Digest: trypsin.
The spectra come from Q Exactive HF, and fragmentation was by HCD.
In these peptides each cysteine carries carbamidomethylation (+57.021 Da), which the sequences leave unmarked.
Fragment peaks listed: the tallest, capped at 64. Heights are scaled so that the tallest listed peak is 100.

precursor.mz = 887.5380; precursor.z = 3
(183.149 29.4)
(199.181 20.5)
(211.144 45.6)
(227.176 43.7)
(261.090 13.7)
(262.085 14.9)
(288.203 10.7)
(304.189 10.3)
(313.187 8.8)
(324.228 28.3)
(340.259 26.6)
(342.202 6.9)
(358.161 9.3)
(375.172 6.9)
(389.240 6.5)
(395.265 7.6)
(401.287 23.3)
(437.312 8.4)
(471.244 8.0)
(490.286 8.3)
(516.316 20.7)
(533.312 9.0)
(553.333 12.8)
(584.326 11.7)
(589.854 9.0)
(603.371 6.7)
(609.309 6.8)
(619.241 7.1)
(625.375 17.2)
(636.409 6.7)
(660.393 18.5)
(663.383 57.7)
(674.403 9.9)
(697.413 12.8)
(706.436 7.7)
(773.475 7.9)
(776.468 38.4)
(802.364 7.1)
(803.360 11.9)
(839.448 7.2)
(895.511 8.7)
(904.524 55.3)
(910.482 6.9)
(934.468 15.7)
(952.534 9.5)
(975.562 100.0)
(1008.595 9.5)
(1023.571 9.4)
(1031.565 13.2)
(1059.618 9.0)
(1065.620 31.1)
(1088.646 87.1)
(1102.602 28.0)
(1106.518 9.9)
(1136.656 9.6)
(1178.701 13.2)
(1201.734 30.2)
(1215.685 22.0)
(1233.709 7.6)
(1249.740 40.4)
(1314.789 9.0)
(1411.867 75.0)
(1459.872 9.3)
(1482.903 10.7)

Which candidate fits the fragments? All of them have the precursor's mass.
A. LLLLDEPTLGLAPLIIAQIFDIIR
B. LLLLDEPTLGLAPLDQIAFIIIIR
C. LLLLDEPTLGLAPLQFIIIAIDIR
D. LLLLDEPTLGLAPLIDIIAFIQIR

Answer: A

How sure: 0.99
Marked peaks: 288.20 is y(2) +IR, 401.29 is y(3) +I, 516.32 is y(4) +D, 663.38 is y(5) +F, 776.47 is y(6) +I, 904.52 is y(7) +Q, 975.56 is y(8) +A, 1088.65 is y(9) +I, 1201.73 is y(10) +I, 1411.87 is y(12) +PL, 706.44 is y(12) 2+, 1482.90 is y(13) +A, 227.18 is b(2) +LL, 340.26 is b(3) +L, 697.41 is b(6) +LDE, 895.51 is b(8) +PT, 1008.60 is b(9) +L, 1065.62 is b(10) +G, 1178.70 is b(11) +L, 1249.74 is b(12) +A, 1459.87 is b(14) +PL, 199.18 is a(2), 183.15 is internal PL-CO, 211.14 is internal PL, 313.19 is internal IAQ, 324.23 is internal PLI, 342.20 is internal LLD, 358.16 is internal LDE, 395.27 is internal LAPL, 437.31 is internal PLII, 471.24 is internal LLDE, 553.33 is internal PTLGLA, 636.41 is internal PLIIAQ